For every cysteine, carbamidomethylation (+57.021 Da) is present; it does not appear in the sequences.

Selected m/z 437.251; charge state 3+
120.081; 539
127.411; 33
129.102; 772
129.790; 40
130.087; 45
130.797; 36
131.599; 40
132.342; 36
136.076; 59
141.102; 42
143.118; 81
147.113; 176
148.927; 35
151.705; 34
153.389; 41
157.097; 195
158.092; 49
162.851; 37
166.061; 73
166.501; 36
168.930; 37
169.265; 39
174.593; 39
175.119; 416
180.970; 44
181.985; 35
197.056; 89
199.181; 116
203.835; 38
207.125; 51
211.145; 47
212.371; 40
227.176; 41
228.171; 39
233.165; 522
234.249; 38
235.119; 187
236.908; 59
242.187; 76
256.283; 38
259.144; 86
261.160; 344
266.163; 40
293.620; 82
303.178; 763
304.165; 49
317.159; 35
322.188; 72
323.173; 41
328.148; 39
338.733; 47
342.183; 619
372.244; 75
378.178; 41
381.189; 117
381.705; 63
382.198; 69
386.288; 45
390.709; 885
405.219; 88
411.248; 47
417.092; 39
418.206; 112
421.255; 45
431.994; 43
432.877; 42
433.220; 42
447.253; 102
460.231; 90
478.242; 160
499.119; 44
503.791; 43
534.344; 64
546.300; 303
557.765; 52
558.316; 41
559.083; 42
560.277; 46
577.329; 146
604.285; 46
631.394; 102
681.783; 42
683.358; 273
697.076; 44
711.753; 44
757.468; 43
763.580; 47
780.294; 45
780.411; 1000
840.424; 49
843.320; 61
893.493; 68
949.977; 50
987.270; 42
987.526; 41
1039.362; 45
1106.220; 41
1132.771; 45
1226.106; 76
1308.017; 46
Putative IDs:
  (+43.01)-LFLLPHKDQR (confidence 99%)
Molecular formula: C60H96N18O15; Backbone bonds with an ion: 9 of 9; From protein: FACT complex subunit SSRP1 (SSRP1, Q08945); Residues: 242-251; Species: Homo sapiens; Precursor neutral mass: 1308.731 Da
Fragment matches:
ion	m/z
imm. F	120.081
a1	129.102
b1	157.097
y1-NH3	158.092
y1	175.119
int. LL-CO	199.181
int. PH-CO	207.125
int. LP	211.145
int. LL	227.176
int. FL-CO	233.165
int. PH	235.119
int. FL	261.160
int. HK	266.163
y2	303.178
b2	304.165
y5^2+	342.183
int. HKD	381.189
y6-H2O^2+	381.705
y6-NH3^2+	382.198
y6^2+	390.709
y3	418.206
y7^2+	447.253
int. PHKD	478.242
y8^2+	503.791
y4	546.300
y9^2+	577.329
y5	683.358
y6	780.411
y7	893.493

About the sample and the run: The biological material was derived from Homo sapiens. Sample conditions: clinical group: histologically normal; time: adult; material: natural killer cells; extract: basic reversed-phase peptide fractionation; method: basic reversed-phase fractionation, LTQ Orbitrap Elite; fraction: 11. The protease used was trypsin. Spectra were acquired by HCD fragmentation.